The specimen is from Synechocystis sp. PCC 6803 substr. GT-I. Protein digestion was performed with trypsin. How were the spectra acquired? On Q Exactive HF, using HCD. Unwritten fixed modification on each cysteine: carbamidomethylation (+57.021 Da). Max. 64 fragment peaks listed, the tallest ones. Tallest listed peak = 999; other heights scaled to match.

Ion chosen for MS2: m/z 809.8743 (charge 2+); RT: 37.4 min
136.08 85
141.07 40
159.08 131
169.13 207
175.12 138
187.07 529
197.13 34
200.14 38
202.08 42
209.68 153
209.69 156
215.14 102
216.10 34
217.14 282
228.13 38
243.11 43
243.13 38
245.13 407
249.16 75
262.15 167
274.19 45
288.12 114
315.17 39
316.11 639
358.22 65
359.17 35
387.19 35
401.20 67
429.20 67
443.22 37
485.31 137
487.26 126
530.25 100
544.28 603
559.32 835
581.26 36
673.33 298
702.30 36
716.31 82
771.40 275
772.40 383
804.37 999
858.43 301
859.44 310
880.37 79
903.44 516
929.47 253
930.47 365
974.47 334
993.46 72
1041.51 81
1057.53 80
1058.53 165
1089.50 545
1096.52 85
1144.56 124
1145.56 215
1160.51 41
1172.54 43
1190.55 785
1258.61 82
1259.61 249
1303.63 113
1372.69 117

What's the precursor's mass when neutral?
It comes to 1617.734 Da, via (m/z − 1.00728) × 2.

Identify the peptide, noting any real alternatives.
{"GEEITDAVMEGPQSR": "99%"}

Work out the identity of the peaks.
- y7, 804.37
- y11, 1190.55
- b3, 316.11
- y5, 544.28
- y10, 1089.50
- b2, 187.07
- y8, 903.44
- y9, 974.47
- y6, 673.33
- y2, 262.15
- y1, 175.12
- a2, 159.08
- y4, 487.26
- a3, 288.12
- y12, 1303.63
- internal-IT, 215.14
- b5, 530.25
- b7, 716.31
- b4, 429.20
- a4, 401.20
- y11-H2O, 1172.54
- internal-EI, 243.13
- internal-TDAV, 387.19
- internal-QS, 216.10
- internal-IT-H2O, 197.13

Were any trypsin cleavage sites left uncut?
No site was missed.